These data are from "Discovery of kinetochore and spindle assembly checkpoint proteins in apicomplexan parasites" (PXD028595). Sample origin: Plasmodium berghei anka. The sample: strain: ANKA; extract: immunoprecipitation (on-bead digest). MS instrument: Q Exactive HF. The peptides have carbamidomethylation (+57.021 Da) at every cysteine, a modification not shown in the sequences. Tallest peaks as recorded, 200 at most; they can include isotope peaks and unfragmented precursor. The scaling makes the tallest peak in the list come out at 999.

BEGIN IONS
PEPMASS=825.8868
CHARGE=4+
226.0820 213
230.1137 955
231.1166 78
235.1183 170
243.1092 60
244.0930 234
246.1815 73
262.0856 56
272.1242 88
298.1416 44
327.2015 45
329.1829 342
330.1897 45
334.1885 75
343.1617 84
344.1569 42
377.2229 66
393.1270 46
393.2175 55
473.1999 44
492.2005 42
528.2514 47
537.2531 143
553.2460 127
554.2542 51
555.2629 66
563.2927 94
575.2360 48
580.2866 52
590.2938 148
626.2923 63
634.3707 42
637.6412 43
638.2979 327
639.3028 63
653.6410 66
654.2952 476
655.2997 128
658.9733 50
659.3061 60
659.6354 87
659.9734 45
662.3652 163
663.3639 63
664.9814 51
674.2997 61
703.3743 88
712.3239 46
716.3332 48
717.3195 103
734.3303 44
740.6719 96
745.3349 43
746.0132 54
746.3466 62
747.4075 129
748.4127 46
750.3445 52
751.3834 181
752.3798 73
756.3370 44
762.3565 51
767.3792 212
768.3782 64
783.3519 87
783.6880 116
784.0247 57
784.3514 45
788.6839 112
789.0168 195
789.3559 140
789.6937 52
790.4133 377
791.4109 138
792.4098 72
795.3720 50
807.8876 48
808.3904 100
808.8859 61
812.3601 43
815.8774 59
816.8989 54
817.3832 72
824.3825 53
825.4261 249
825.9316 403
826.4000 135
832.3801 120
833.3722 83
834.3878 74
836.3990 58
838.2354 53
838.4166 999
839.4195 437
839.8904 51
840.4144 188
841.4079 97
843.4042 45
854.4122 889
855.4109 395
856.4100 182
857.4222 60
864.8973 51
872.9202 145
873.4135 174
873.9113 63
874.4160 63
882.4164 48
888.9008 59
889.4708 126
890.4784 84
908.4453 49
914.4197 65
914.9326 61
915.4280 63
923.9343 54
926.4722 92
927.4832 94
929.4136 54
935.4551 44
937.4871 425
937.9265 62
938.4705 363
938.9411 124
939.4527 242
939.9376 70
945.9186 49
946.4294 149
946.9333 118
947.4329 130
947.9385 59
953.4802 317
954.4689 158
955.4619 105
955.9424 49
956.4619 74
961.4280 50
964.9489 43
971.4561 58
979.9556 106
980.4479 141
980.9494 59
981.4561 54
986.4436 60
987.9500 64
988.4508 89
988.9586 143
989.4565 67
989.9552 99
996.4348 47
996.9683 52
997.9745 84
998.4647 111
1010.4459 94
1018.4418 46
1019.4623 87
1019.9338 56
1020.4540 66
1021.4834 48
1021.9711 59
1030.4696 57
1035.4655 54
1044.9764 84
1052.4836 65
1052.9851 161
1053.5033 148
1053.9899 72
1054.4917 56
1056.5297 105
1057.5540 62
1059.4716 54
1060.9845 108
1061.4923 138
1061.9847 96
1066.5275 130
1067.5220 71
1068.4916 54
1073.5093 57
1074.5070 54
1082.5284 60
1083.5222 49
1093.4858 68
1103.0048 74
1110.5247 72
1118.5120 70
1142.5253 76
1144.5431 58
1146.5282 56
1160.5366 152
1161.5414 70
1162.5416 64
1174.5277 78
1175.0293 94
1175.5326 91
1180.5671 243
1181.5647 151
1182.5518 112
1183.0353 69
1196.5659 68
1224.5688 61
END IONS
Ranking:
1) TQVPHVYTM(ox)SPTKEEMTQNEVSITCM(ox)VK (confidence 95%)
Mods: oxidation on M9 and oxidation on M26
Formula: C138H226N36O49S4
Theoretical neutral mass: 3299.5182 Da
Precursor mass error: -0.0 ppm
Bonds covered: 19 of 27
Measured neutral mass: 3299.518 Da
Residues whose order the peaks leave open: T1-Q2, P4-H5, Y7-T8, P11-E14, M16-T17, V27-K28
Ions assigned: NE-H2O internal = 226.08 | b2 = 230.11 | b2 iso1 = 231.12 | PH internal = 235.12 | QN internal = 243.11 | NE internal = 244.09 | y2 = 246.18 | TC internal = 262.09 | PTK internal = 327.20 | b3 = 329.18 | b3 iso1 = 330.19 | VPH internal = 334.19 | NEV internal = 343.16 | TQN internal = 344.16 | y3 = 393.22 | TQNE internal = 473.20 | b9-H2O 2+ = 528.25 | b9 2+ = 537.25 | y4 = 553.25 | y4 iso1 = 554.25 | b5 = 563.29 | y5-CH4SO = 590.29 | a6 = 634.37 | y5 = 654.30 | y5 iso1 = 655.30 | b17 3+ = 659.64 | b17 3+ iso1 = 659.97 | b6 = 662.37 | b6 iso1 = 663.36 | y6-CH4SO = 703.37 | PTKEEM internal = 716.33 | PHVYTM(ox) internal = 745.33 | y6-NH3 = 750.34 | y6 = 767.38 | y6 iso1 = 768.38 | b20 3+ = 783.35 | b20 3+ iso1 = 783.69 | b20 3+ iso2 = 784.02 | b20 3+ iso3 = 784.35 | y7-CH4SO = 790.41 | y7-CH4SO iso1 = 791.41 | y7-CH4SO iso2 = 792.41 | b14 2+ = 808.39 | b14 2+ iso1 = 808.89 | y14-H2O 2+ = 834.39 | y7-H2O = 836.40 | y7 = 854.41 | y7 iso1 = 855.41 | y7 iso2 = 856.41 | y7 iso3 = 857.42 | b15 2+ = 872.92 | b15 2+ iso1 = 873.41 | b15 2+ iso2 = 873.91 | b15 2+ iso3 = 874.42 | y8-CH4SO = 889.47 | y8-CH4SO iso1 = 890.48 | b8 = 926.47 | b8 iso1 = 927.48 | y8-H2O = 935.46 | y8 = 953.48 | y8 iso1 = 954.47 | y8 iso2 = 955.46 | y8 iso3 = 956.46 | b17-H2O 2+ = 979.96 | b17-NH3 2+ = 980.45 | b17-NH3 2+ iso1 = 980.95 | b17-NH3 2+ iso2 = 981.46 | b17 2+ = 988.96 | b17 2+ iso1 = 989.46 | b17 2+ iso2 = 989.96 | b18 2+ = 1052.99 | b18 2+ iso1 = 1053.50 | b18 2+ iso2 = 1053.99 | b18 2+ iso3 = 1054.49 | b9 = 1073.51 | b9 iso1 = 1074.51 | y9 = 1082.53 | y9 iso1 = 1083.52 | b10-H2O = 1142.53 | b10 = 1160.54 | b10 iso1 = 1161.54 | b10 iso2 = 1162.54 | b20 2+ = 1174.53 | b20 2+ iso1 = 1175.03 | b20 2+ iso2 = 1175.53 | y10 = 1196.57